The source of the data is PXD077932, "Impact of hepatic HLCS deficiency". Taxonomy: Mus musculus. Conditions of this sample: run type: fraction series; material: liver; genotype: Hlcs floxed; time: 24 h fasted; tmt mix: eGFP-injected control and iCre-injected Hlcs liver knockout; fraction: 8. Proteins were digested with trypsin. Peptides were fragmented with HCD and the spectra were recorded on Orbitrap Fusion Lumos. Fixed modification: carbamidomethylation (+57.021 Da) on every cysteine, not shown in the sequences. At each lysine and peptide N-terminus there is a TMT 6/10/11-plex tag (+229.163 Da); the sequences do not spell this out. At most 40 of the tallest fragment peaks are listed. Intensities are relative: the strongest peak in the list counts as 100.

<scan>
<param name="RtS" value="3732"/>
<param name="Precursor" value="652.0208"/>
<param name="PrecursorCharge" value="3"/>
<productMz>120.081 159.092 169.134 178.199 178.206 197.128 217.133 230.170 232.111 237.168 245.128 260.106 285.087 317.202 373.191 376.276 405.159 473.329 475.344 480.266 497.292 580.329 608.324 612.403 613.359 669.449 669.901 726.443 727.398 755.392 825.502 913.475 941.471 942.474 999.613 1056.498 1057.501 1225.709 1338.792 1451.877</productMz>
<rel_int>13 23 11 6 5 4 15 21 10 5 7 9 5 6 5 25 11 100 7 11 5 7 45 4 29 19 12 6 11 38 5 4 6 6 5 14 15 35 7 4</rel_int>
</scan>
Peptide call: SYQFWDTQPVPK [very high]
Molecular formula: C87[13C]8H138N18[15N]2O24; Monoisotopic mass: 1953.0402 Da; Share of listed intensity explained: 67%; Cleavages seen: 9 of 11; Order not shown by the fragments: T7-Q8, P9-V10
Matched peaks: 120.081: immonium F | 159.092: immonium W | 169.134: internal PV-CO | 197.128: internal PV | 230.170: cleaved tag | 237.168: y2^2+ | 317.202: b1 | 376.276: y1 | 473.329: y2 | 480.266: b2 | 580.329: a3 | 608.324: b3 | 669.449: y4 | 727.398: a4 | 755.392: b4 | 913.475: a5 | 941.471: b5 | 942.474: b5 isotope | 1056.498: b6 | 1057.501: b6 isotope